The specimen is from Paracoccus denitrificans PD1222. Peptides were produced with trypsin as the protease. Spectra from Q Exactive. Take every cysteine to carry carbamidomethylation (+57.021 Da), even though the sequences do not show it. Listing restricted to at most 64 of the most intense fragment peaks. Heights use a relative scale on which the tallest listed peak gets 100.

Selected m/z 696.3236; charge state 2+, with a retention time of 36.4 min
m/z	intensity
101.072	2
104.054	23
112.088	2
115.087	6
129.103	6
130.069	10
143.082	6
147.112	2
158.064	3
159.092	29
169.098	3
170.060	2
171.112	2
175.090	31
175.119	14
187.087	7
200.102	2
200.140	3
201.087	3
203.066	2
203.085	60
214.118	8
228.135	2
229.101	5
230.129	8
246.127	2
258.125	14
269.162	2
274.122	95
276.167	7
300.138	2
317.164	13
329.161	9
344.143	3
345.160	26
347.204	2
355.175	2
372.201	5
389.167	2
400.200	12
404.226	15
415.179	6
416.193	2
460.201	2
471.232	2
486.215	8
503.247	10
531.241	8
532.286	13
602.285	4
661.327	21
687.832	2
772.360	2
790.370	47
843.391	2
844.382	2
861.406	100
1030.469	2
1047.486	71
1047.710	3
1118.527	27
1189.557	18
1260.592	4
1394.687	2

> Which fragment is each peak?
y(1) +R = 175.12, y(2) +T = 276.17, y(3) +A = 347.20, y(4) +G = 404.23, y(5) +Q = 532.29, y(6) +E = 661.33, y(7) +E = 790.37, y(8) +A = 861.41, y(9) +W = 1047.49, y(10) +A = 1118.53, y(11) +A = 1189.56, y(12) +A = 1260.59, b(2) +MA = 203.09, b(3) +A = 274.12, b(4) +A = 345.16, b(5) +W = 531.24, y(7)-H2O = 772.36, y(8)-H2O = 843.39, y(8)-NH3 = 844.38, y(9)-NH3 = 1030.47, a(2) = 175.09, a(3) = 246.13, a(4) = 317.16, a(5) = 503.25, internal AA-CO = 115.09, internal AA = 143.08, internal AE = 201.09, internal AAA = 214.12, internal AW-CO = 230.13, internal AW = 258.13, internal AAW = 329.16, internal AAAW = 400.20, Imm-Q = 101.07, Imm-M = 104.05, Imm-R-NH3 = 112.09, Imm-W = 159.09

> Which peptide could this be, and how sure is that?
MAAAWAEEQGATR
Estimated confidence: 0.99